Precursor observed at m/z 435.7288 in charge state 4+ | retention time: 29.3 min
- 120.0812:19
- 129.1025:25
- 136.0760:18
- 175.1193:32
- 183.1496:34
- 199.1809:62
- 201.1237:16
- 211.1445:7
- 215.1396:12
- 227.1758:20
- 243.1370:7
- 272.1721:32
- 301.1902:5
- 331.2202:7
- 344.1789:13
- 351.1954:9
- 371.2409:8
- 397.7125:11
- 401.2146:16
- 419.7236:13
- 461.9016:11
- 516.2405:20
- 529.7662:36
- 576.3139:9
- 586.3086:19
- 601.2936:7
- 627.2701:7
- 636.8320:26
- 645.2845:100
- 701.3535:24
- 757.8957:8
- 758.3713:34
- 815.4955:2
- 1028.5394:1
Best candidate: GAPIETLGYHNAANRR (99%)
PTMs: none; Share of listed intensity explained: 29%; Protein match: Regulation of nuclear pre-mRNA domain-containing protein 2 (Rprd2, Q6NXI6); Residues: 1100-1115; Taxon: Mus musculus; Order not shown by the fragments: G1-P3, G8-Y9, N11-N14
Peak identities: imm(Y) 136.0760, y1 175.1193, y2 331.2202, y6(2+) 351.1954, y7(2+) 419.7236, y9(2+) 529.7662, y10(2+) 586.3086, y11(2+) 636.8320, y12(2+) 701.3535, y13(2+) 757.8957
Another precursor seems to contribute: LLEDEPR (2+, m/z 436.23): b2 227.1758, y2 272.1721, y3 401.2146, y4 516.2405, y5 645.2845, y6 758.3713

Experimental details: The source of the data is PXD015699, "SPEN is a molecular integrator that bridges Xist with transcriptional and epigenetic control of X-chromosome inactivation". Sampled organism(s): Mus musculus. Conditions of this sample: material: nuclear extract; extract: GFP-trap immunoprecipitate. Cleaved with trypsin. The mass spectrometer used was Q Exactive HF-X, with HCD as the fragmentation method.